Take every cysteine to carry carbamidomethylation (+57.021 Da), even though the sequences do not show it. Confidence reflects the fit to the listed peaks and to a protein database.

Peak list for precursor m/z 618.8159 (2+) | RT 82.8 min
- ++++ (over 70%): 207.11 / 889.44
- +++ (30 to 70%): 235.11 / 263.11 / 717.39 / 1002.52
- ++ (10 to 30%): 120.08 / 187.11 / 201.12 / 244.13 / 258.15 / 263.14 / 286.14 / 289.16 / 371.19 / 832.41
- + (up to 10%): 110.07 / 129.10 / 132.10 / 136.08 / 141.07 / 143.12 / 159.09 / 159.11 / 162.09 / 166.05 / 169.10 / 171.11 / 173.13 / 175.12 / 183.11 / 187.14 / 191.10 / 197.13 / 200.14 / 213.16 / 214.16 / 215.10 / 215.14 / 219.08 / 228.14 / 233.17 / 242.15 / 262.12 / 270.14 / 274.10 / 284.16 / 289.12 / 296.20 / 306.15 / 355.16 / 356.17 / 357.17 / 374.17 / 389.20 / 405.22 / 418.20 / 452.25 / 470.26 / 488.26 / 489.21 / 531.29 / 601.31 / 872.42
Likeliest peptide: SFIGDVSLENR (high, 99%)
Modified residues: none; Molecular formula: C53H85N15O19; Mass error: +2.1 ppm; Intensity explained: 60%; Bond coverage: 8 of 10; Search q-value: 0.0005; From protein: Heterogeneous nuclear ribonucleoprotein U-like 1 (hnrnpul1, Q6NUT5); Protein positions: 388-398; Species: Danio rerio; Neutral mass: 1235.617 Da
Fragment assignments:
mz,ion
120.08,immonium F
143.12,internal-IG-CO
159.11,internal-VS-CO
169.10,internal-VS-H2O
171.11,internal-IG
173.13,internal-SL-CO
175.12,y1
183.11,internal-SL-H2O
187.11,internal-VS
201.12,internal-SL
207.11,a2
215.10,internal-DV
235.11,b2
286.14,internal-IGD
289.16,y2
405.22,b4
418.20,y3
531.29,y4
717.39,y6
832.41,y7
872.42,y8-NH3
889.44,y8
1002.52,y9

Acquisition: The sample was prepared from Danio rerio. For digestion, trypsin was used. Fragmentation was carried out by HCD, with Orbitrap Exploris 480 as the instrument.